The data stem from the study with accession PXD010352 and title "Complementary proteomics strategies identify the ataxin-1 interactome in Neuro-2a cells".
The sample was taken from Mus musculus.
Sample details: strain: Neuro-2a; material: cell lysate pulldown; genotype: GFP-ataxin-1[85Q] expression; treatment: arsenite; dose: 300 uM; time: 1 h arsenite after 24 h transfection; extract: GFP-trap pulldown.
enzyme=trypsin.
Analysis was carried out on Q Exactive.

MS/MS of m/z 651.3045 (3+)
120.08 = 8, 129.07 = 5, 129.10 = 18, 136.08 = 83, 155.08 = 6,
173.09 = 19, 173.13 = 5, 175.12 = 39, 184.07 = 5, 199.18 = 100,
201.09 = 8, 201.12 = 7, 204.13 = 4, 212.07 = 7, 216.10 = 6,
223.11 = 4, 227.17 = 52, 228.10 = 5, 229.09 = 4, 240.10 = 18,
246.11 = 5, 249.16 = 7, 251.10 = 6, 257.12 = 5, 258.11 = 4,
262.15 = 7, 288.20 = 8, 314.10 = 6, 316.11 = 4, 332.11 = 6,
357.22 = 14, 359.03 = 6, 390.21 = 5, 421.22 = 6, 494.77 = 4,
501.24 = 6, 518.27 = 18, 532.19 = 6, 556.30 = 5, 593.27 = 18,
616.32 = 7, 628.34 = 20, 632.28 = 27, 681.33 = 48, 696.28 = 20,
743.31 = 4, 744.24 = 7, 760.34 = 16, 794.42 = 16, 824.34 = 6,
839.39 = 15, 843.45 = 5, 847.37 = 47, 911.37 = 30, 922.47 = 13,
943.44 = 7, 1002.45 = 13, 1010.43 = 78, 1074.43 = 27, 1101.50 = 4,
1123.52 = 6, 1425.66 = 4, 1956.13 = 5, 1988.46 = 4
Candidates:
1. AEDSEIQQEQIYQQSR	0.99
Modified residues: none
Molecular formula: C80H126N24O33
Theoretical neutral mass: 1950.8919 Da
Error: -0.1 ppm
Explained intensity: 29%
Backbone bonds with an ion: 10 of 15
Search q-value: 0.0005
Taxon: Mus musculus
Measured neutral mass: 1950.892 Da
Order not fixed by the main ion series: A1-E2, S4-E5, I6-E9
Annotation:
immonium Y	136.08
a2	173.09
y1	175.12
b2	201.09
y2	262.15
int. EDS-H2O	314.10
b3	316.11
int. EDS	332.11
y3	390.21
y4-NH3	501.24
y4	518.27
b5	532.19
y5	681.33
y6	794.42
y7	922.47
Likely interfering peptide: ILYSQCGDVM(ox)R (2+), giving b2 227.17, y3 421.22, y5 593.27, y6 696.28, y7 824.34, y8 911.37, y9 1074.43